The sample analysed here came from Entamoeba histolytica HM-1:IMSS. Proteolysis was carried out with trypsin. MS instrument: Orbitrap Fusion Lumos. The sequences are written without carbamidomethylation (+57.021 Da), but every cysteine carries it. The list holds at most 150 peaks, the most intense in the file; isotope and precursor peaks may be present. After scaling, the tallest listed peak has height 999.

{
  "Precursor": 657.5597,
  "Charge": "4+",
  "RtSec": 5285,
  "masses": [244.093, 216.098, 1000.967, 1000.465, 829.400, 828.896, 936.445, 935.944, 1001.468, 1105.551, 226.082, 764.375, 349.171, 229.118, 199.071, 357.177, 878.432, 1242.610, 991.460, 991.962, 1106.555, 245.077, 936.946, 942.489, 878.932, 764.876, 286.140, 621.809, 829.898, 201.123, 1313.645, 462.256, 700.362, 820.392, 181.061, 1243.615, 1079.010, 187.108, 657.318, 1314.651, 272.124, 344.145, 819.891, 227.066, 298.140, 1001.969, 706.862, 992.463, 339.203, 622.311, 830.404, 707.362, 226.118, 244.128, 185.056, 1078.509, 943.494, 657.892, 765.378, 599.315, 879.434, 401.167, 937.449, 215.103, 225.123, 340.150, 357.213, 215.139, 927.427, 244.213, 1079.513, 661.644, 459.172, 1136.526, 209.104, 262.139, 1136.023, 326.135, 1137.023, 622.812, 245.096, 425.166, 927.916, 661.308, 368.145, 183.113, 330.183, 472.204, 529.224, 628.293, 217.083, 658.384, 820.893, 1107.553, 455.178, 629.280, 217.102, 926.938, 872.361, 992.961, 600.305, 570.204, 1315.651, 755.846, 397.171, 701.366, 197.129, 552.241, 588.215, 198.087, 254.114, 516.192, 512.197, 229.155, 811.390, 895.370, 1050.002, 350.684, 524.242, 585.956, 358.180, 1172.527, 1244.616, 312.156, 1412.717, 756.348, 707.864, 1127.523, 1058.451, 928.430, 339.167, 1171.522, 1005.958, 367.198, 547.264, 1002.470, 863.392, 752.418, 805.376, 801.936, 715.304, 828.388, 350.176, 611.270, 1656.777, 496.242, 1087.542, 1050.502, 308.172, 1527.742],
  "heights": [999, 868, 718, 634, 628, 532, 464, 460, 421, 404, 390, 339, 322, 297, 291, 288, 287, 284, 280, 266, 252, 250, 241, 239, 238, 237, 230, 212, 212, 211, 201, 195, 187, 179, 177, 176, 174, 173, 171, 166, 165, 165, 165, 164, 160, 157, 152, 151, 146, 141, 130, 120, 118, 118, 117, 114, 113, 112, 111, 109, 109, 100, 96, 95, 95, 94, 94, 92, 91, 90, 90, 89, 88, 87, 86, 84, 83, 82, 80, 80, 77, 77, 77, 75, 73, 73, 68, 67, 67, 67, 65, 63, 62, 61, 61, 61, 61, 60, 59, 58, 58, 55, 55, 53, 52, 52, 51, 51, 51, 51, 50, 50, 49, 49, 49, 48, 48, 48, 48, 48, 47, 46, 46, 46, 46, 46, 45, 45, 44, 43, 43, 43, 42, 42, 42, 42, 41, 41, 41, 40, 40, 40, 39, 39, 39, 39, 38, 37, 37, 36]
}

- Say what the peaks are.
  b2 244.09
a2 216.10
y17++ isotope 1000.97
y17++ 1000.47
y7 829.40
y14++ 828.90
y16++ isotope 936.45
y16++ 935.94
y17++ 2nd isotope 1001.47
y9 1105.55
b2-H2O 226.08
y13++ 764.38
y3 349.17
internal LN[+0.9840] 229.12
b3 357.18
y15++ 878.43
y10 1242.61
y17-H2O++ 991.46
y17-H2O++ isotope 991.96
y9 isotope 1106.56
internal ED 245.08
y16++ 2nd isotope 936.95
y8 942.49
y15++ isotope 878.93
y13++ isotope 764.88
internal LN[+0.9840]G 286.14
y10++ 621.81
internal LS 201.12
y11 1313.65
y4 462.26
y6 700.36
y14-H2O++ isotope 820.39
y10 isotope 1243.62
y19++ isotope 1079.01
internal DV-CO 187.11
y11 isotope 1314.65
internal N[+0.9840]GV 272.12
internal VED 344.15
y14-H2O++ 819.89
b2-NH3 227.07
y17++ 3rd isotope 1001.97
y12++ 706.86
y17-H2O++ 2nd isotope 992.46
y10++ isotope 622.31
y7 isotope 830.40
y12++ isotope 707.36
y2-H2O 244.13
y19++ 1078.51
y8 isotope 943.49
y13++ 2nd isotope 765.38
y5 599.32
y15++ 2nd isotope 879.43
internal N[+0.9840]GVE 401.17
y16++ 3rd isotope 937.45
internal DV 215.10
b3-NH3 340.15
y16-NH3++ 927.43
y19++ 2nd isotope 1079.51
internal DVED 459.17
y20++ isotope 1136.53
internal AH 209.10
y2 262.14
y20++ 1136.02
internal VED-H2O 326.14
y20++ 2nd isotope 1137.02
y10++ 2nd isotope 622.81
internal LS-H2O 183.11
b4 472.20
b5 529.22
b6 628.29
internal ED-CO 217.08
y14-H2O++ 2nd isotope 820.89
y9 2nd isotope 1107.55
b4-NH3 455.18
a2 isotope 217.10
y16-H2O++ 926.94
b8 872.36
y17-H2O++ 3rd isotope 992.96
y11 2nd isotope 1315.65
y6 isotope 701.37
b5-NH3 512.20
y7-H2O 811.39
y18++ 1050.00
y6++ 350.68
y15+++ 585.96
b3 isotope 358.18
y10 2nd isotope 1244.62
y12 1412.72
y12++ 2nd isotope 707.86
b3-H2O 339.17
b18-H2O++ 1005.96
y3 isotope 350.18
b6-NH3 611.27
y14 1656.78
y9-H2O 1087.54
y18++ isotope 1050.50
internal VAH 308.17
y13 1527.74

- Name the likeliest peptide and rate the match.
  NELN[+0.9840]GVEDVEDVAHYIETHLSDK
Confidence: very strong